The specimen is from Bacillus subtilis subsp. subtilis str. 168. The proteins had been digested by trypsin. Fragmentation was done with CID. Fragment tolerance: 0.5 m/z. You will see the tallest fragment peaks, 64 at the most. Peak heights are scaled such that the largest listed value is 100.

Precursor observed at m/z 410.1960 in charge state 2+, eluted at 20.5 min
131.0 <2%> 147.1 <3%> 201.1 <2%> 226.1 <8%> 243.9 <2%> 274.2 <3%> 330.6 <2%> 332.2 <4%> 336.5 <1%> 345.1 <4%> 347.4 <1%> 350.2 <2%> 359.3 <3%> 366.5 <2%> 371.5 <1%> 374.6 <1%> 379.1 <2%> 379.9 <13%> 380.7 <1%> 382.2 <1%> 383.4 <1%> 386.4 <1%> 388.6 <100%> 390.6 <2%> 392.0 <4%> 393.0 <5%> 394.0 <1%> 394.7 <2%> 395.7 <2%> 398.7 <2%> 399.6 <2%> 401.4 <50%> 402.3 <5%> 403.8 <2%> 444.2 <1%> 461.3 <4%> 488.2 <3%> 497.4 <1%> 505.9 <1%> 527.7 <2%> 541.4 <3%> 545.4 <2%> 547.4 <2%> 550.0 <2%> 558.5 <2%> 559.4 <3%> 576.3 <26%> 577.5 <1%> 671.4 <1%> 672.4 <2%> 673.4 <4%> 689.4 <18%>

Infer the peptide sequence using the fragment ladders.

With m/z 410.1960 and charge 2+, the precursor has a neutral mass of 818.377 Da.

Beginning at water plus a proton (19.018), read the y ions from the C-terminus:
y1 147.1: +128.1 = K/Q
y3 332.2: +185.1 = a gap that fits A + N, or G + K/Q (order open)
y4 461.3: +129.1 = E
y5 576.3: +115.0 = D
y6 689.4: +113.1 = L/I
Remainder from the last y ion to MH+: 130.0 = a gap that this step does not resolve

Beginning at a proton (1.007), read the b ions from the N-terminus:
b 131.0: +130.0 = a gap that this step does not resolve
b 359.3: +228.3 = a gap that fits D + L/I, or E + V, or M + P, or N + N (order open)
b 488.2: +128.9 = E
b 673.4: +185.2 = a gap that fits A + N, or G + K/Q (order open)
Last b ion to MH+ minus water: 128.0 = K/Q

From these steps alone: (130.0 Da)LDE(185.2 Da)(K/Q). Each L may be isoleucine.

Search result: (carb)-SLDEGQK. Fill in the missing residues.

130.0 Da is (carb)-S, whose residues add up to 130.038.
185.2 Da is GQ, whose residues add up to 185.080.
The peptide's calculated mass is 818.377 Da.

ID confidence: 0.85
Fragment ions: b1 (131.0) | y1 (147.1) | b2-H2O (226.1) | y3 (332.2) | y6++ (345.1) | b3 (359.3) | precursor-H2O++ (401.4) | y4 (461.3) | b4 (488.2) | y5 (576.3) | y5 iso1 (577.5) | b6 (673.4) | y6 (689.4)